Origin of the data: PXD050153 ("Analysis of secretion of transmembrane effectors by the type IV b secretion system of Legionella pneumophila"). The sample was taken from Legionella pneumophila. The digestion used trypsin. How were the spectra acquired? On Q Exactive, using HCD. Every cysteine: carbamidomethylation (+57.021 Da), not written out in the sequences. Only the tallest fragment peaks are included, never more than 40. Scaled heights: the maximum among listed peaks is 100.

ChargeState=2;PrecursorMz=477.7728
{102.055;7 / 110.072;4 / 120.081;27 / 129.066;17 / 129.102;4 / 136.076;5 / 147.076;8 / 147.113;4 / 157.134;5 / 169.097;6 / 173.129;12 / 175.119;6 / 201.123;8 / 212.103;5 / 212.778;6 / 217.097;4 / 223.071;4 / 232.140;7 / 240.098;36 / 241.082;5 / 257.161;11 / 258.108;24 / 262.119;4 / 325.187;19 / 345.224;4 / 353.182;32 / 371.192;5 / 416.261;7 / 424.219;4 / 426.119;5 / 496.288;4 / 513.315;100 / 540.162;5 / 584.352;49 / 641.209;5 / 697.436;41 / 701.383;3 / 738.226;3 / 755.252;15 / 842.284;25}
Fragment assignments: 175.119 y(1) +R, 232.140 y(2) +G, 345.224 y(3) +I, 416.261 y(4) +A, 513.315 y(5) +P, 257.161 y(5)^2+, 584.352 y(6) +A, 697.436 y(7) +I, 258.108 b(2) +EQ, 371.192 b(3) +I, 496.288 y(5)-17, 240.098 b(2)-18, 241.082 b(2)-17, 353.182 b(3)-18, 424.219 b(4)-18, 102.055 a(1), 169.097 internal AP
Leading candidate: EQIAPAIGR (prob. 99%)
Molecular formula: C41H71N13O13 | Monoisotopic mass: 953.5294 Da | Share of listed intensity explained: 64% | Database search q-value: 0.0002 | Neutral mass: 953.531 Da | Peptide ends: one end was not made by the enzyme